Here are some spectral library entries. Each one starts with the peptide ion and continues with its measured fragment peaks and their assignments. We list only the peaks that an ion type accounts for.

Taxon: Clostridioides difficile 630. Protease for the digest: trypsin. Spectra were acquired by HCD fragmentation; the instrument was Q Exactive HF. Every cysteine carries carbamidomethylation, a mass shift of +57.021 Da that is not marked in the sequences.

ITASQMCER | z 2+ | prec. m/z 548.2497
```
m/z 101.072 intensité 7 "immonium Q"
m/z 145.097 intensité 10 "int TA-28"
m/z 155.082 intensité 2 "int TA-18"
m/z 158.093 intensité 2 "y1-17"
m/z 173.092 intensité 9 "int TA"
m/z 175.119 intensité 20 "y1"
m/z 187.144 intensité 38 "a2"
m/z 197.129 intensité 31 "b2-18"
m/z 215.139 intensité 21 "b2"
m/z 216.098 intensité 5 "int SQ"
m/z 268.166 intensité 9 "b3-18"
m/z 287.136 intensité 2 "y2-17"
m/z 304.162 intensité 2 "y2"
m/z 353.145 intensité 2 "y5-18^2+"
m/z 447.166 intensité 5 "y3-17"
m/z 464.192 intensité 14 "y3"
m/z 482.703 intensité 2 "y8-18^2+"
m/z 578.208 intensité 3 "y4-17"
m/z 595.233 intensité 27 "y4"
m/z 706.265 intensité 4 "y5-17"
m/z 723.292 intensité 16 "y5"
m/z 793.293 intensité 5 "y6-17"
m/z 810.322 intensité 50 "y6"
m/z 863.358 intensité 5 "y7-18"
m/z 881.360 intensité 100 "y7"
m/z 964.402 intensité 6 "y8-18"
m/z 965.381 intensité 2 "y8-17"
m/z 982.408 intensité 53 "y8"
```
Confidence in the match: 99%

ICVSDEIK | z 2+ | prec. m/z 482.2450
```
m/z 129.103 intensité 36 "y1-18"
m/z 130.087 intensité 21 "y1-17"
m/z 133.043 intensité 17 "immonium C(cam)"
m/z 147.113 intensité 31 "y1"
m/z 169.098 intensité 3 "int VS-18"
m/z 187.108 intensité 4 "int VS"
m/z 203.067 intensité 5 "int SD"
m/z 232.112 intensité 29 "int CV-28"
m/z 242.187 intensité 4 "y2-18"
m/z 243.135 intensité 4 "int EI"
m/z 245.078 intensité 14 "int DE"
m/z 246.127 intensité 17 "a2"
m/z 260.106 intensité 13 "int CV"
m/z 260.197 intensité 42 "y2"
m/z 274.122 intensité 45 "b2"
m/z 302.135 intensité 4 "int VSD"
m/z 332.109 intensité 35 "int SDE"
m/z 347.139 intensité 3 "int CVS"
m/z 358.160 intensité 4 "int DEI"
m/z 371.229 intensité 16 "y3-18"
m/z 389.240 intensité 13 "y3"
m/z 425.703 intensité 10 "y7^2+"
m/z 431.177 intensité 29 "int VSDE"
m/z 445.191 intensité 12 "int SDEI"
m/z 462.165 intensité 4 "int CVSD"
m/z 504.267 intensité 12 "y4"
m/z 591.299 intensité 62 "y5"
m/z 672.357 intensité 2 "y6-18"
m/z 690.369 intensité 99 "y6"
m/z 833.373 intensité 11 "y7-17"
m/z 850.400 intensité 100 "y7"
```
Confidence in the match: 99%

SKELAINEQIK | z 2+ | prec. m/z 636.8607
```
m/z 101.071 intensité 3 "immonium Q"
m/z 129.103 intensité 100 "y1-18"
m/z 130.087 intensité 10 "y1-17"
m/z 147.113 intensité 16 "y1"
m/z 198.124 intensité 4 "b2-18"
m/z 216.135 intensité 20 "b2"
m/z 327.168 intensité 7 "b3-18"
m/z 345.176 intensité 18 "b3"
m/z 372.154 intensité 3 "int NEQ"
m/z 399.224 intensité 3 "y7-18^2+"
m/z 458.263 intensité 3 "b4"
m/z 517.301 intensité 2 "y4"
m/z 529.299 intensité 3 "b5"
m/z 631.341 intensité 11 "y5"
m/z 744.429 intensité 12 "y6"
m/z 815.459 intensité 27 "y7"
m/z 928.539 intensité 18 "y8"
m/z 1039.564 intensité 3 "y9-18"
m/z 1057.591 intensité 22 "y9"
```
Confidence in the match: 99%

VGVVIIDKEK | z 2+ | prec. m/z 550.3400
```
m/z 129.103 intensité 44 "a2"
m/z 130.087 intensité 8 "y1-17"
m/z 147.113 intensité 11 "y1"
m/z 157.097 intensité 24 "b2"
m/z 171.149 intensité 17 "int VV-28"
m/z 185.165 intensité 11 "int VI-28"
m/z 199.144 intensité 5 "int VV"
m/z 213.159 intensité 12 "int VI"
m/z 228.171 intensité 4 "a3"
m/z 244.129 intensité 12 "int DK"
m/z 256.166 intensité 81 "b3"
m/z 258.145 intensité 5 "y2-18"
m/z 276.156 intensité 10 "y2"
m/z 327.241 intensité 20 "a4"
m/z 355.234 intensité 16 "b4"
m/z 357.212 intensité 7 "int IDK"
m/z 369.249 intensité 18 "int GVVI"
m/z 373.171 intensité 4 "int DKE"
m/z 404.251 intensité 29 "y3"
m/z 422.761 intensité 12 "y7^2+"
m/z 441.268 intensité 5 "int VIID"
m/z 468.318 intensité 4 "b5"
m/z 486.256 intensité 10 "int IDKE"
m/z 500.807 intensité 7 "y9^2+"
m/z 519.279 intensité 26 "y4"
m/z 632.362 intensité 64 "y5"
m/z 745.446 intensité 100 "y6"
m/z 844.515 intensité 79 "y7"
m/z 943.588 intensité 4 "y8"
m/z 1000.604 intensité 29 "y9"
```
Confidence in the match: 99%

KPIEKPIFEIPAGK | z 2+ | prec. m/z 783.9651
```
m/z 120.081 intensité 2 "immonium F"
m/z 129.103 intensité 23 "y1-18"
m/z 141.102 intensité 4 "int PA-28"
m/z 147.113 intensité 4 "y1"
m/z 169.098 intensité 6 "int PA"
m/z 183.149 intensité 9 "int PI-28"
m/z 186.124 intensité 6 "y2-18"
m/z 204.134 intensité 27 "y2"
m/z 211.145 intensité 8 "int PI"
m/z 226.119 intensité 8 "int PAG"
m/z 226.154 intensité 9 "b2"
m/z 258.146 intensité 4 "y3-17"
m/z 275.170 intensité 9 "y3"
m/z 277.119 intensité 2 "int FE"
m/z 321.228 intensité 17 "b3-18"
m/z 339.237 intensité 9 "b3"
m/z 340.188 intensité 11 "int PIE"
m/z 354.213 intensité 8 "y4-18"
m/z 372.224 intensité 100 "y4"
m/z 450.272 intensité 8 "b4-18"
m/z 468.281 intensité 15 "b4"
m/z 485.308 intensité 12 "y5"
m/z 487.255 intensité 14 "int PIFE"
m/z 578.367 intensité 3 "b5-18"
m/z 596.377 intensité 17 "b5"
m/z 719.919 intensité 14 "y13^2+"
m/z 761.422 intensité 5 "y7"
m/z 774.965 intensité 5 "p-18^2+"
m/z 775.458 intensité 7 "p-17^2+"
m/z 857.474 intensité 5 "y8-17"
m/z 971.557 intensité 35 "y9"
m/z 1082.620 intensité 15 "b9"
m/z 1099.651 intensité 8 "y10"
m/z 1177.697 intensité 6 "b10-18"
m/z 1195.710 intensité 38 "b10"
m/z 1228.694 intensité 8 "y11"
m/z 1341.780 intensité 6 "y12"
m/z 1438.833 intensité 5 "y13"
```
Confidence in the match: 99%